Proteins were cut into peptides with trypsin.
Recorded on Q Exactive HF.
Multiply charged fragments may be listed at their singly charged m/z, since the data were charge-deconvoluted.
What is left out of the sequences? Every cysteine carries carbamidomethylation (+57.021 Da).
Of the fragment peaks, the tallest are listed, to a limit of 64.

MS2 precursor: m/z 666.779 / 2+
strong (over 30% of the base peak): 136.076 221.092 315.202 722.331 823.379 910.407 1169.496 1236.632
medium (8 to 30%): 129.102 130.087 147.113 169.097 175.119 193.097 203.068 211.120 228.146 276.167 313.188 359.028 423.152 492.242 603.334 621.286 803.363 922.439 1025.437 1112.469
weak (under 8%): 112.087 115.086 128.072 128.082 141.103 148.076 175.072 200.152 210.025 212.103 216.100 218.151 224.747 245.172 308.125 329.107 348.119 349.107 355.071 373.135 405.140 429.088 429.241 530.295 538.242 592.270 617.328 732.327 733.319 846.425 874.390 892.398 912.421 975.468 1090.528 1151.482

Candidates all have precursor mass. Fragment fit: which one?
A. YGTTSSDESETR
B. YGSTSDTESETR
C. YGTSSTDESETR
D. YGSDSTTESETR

Answer: D, YGSDSTTESETR. How many b and y ions match? 7 for A, 10 for B, 7 for C and 13 for D.

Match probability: 0.99
Annotation: 112.087 -> imm R-NH3 | 136.076 -> imm Y | 175.072 -> internal SD-CO | 175.119 -> y1 | 193.097 -> a2 | 203.068 -> internal SD | 221.092 -> b2 | 276.167 -> y2 | 308.125 -> b3 | 405.140 -> b4-H2O | 423.152 -> b4 | 492.242 -> y4 | 621.286 -> y5 | 722.331 -> y6 | 823.379 -> y7 | 892.398 -> y8-H2O | 910.407 -> y8 | 1025.437 -> y9 | 1112.469 -> y10 | 1151.482 -> y11-H2O | 1169.496 -> y11